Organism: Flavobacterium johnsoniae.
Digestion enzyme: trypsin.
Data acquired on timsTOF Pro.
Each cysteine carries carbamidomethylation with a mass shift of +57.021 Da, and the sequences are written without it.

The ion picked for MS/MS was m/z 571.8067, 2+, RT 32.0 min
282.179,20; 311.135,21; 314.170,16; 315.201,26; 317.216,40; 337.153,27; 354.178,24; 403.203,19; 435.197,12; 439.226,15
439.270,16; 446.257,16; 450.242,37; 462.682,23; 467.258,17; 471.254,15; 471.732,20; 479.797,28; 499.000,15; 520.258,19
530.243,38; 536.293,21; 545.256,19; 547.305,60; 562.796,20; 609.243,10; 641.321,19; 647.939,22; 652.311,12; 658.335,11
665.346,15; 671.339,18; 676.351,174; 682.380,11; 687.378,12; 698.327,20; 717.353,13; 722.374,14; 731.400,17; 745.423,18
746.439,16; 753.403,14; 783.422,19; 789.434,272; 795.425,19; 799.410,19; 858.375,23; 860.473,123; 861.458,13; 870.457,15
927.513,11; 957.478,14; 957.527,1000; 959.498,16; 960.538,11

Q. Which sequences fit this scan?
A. ANPALETEGLK
Assignment confidence: very high, 99%

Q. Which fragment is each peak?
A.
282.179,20 PAL internal; 311.135,21 none; 314.170,16 ALE internal; 315.201,26 none; 317.216,40 y3; 337.153,27 b4-NH3; 354.178,24 b4; 403.203,19 none; 435.197,12 none; 439.226,15 none
439.270,16 none; 446.257,16 y4; 450.242,37 b5-NH3; 462.682,23 none; 467.258,17 b5; 471.254,15 none; 471.732,20 none; 479.797,28 none; 499.000,15 none; 520.258,19 none
530.243,38 none; 536.293,21 y10++; 545.256,19 none; 547.305,60 y5; 562.796,20 parent-H2O++; 609.243,10 none; 641.321,19 none; 647.939,22 none; 652.311,12 none; 658.335,11 y6-H2O
665.346,15 none; 671.339,18 none; 676.351,174 y6; 682.380,11 none; 687.378,12 none; 698.327,20 none; 717.353,13 none; 722.374,14 none; 731.400,17 none; 745.423,18 none
746.439,16 none; 753.403,14 none; 783.422,19 none; 789.434,272 y7; 795.425,19 none; 799.410,19 none; 858.375,23 none; 860.473,123 y8; 861.458,13 none; 870.457,15 none
927.513,11 none; 957.478,14 none; 957.527,1000 y9; 959.498,16 none; 960.538,11 none

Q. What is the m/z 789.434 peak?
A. m/z 789.434 corresponds to y7, i.e. the last 7 residues (LETEGLK), charge 1+.

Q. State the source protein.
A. Cell wall-associated hydrolase, NlpC family (SAMN05444388_11332, A0A1M5U7H4), residues 119 to 129.

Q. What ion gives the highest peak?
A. Peak m/z 957.527 -> y9: the last 9 residues (PALETEGLK), charge 1+.